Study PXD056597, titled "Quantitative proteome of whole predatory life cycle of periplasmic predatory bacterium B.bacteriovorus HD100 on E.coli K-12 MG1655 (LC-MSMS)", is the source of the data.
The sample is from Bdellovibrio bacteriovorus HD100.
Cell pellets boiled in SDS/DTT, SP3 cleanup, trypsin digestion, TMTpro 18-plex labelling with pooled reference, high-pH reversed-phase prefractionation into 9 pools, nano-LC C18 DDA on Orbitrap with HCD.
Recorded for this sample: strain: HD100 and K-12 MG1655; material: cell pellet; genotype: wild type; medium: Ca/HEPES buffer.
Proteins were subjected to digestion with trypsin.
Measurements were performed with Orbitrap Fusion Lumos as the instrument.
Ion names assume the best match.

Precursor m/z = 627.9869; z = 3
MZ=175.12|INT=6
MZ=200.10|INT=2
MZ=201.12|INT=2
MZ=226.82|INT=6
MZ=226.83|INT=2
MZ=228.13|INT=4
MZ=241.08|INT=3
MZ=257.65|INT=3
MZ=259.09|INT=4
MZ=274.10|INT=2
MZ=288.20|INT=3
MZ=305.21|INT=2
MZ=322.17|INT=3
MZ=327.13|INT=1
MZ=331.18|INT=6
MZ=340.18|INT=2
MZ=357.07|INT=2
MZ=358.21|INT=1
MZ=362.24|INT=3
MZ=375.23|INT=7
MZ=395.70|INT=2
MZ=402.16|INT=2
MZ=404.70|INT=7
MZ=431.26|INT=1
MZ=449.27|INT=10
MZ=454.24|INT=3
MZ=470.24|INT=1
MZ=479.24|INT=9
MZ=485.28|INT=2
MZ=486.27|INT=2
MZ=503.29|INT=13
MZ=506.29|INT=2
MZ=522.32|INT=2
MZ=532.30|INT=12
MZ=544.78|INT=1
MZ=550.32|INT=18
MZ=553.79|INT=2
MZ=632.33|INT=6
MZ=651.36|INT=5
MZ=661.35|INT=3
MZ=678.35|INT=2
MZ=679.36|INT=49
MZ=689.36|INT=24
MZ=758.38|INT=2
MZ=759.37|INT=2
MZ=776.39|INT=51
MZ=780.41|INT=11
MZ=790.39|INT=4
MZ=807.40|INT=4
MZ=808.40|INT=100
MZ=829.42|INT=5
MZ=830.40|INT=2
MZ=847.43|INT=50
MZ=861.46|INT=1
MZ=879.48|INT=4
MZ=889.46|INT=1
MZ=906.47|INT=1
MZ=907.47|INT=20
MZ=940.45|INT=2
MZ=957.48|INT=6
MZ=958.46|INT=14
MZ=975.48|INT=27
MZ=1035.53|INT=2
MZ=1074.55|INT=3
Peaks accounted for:
175.12 → y1
288.20 → y2
375.23 → y3
503.29 → y4
632.33 → y5
689.36 → y6
776.39 → y7
847.43 → y8
975.48 → y9
1074.55 → y10
362.24 → b1
449.27 → b2
550.32 → b3
679.36 → b4
808.40 → b5
907.47 → b6
1035.53 → b7
358.21 → y3-NH3
485.28 → y4-H2O
486.27 → y4-NH3
758.38 → y7-H2O
759.37 → y7-NH3
829.42 → y8-H2O
830.40 → y8-NH3
957.48 → y9-H2O
958.46 → y9-NH3
479.24 → y9-H2O++
431.26 → b2-H2O
532.30 → b3-H2O
661.35 → b4-H2O
790.39 → b5-H2O
889.46 → b6-H2O
522.32 → a3
651.36 → a4
780.41 → a5
200.10 → internal QA
201.12 → internal SL
228.13 → internal VQ
241.08 → internal EE-H2O
259.09 → internal EE
274.10 → internal SGE
402.16 → internal SGEQ
305.21 → intact tag
Peptide call: [+304.2071]-GSTEEVQASGEQSLR
Assignment confidence: secure, 99%
Alternatives: n/a
Calculated monoisotopic mass: 1880.9400 Da
Precursor error: -0.6 ppm
Share of listed intensity explained: 90%
Cleavages seen: 14 of 14
Species: Bdellovibrio bacteriovorus
Observed mass: 1880.939 Da
Residues the ladder does not order: none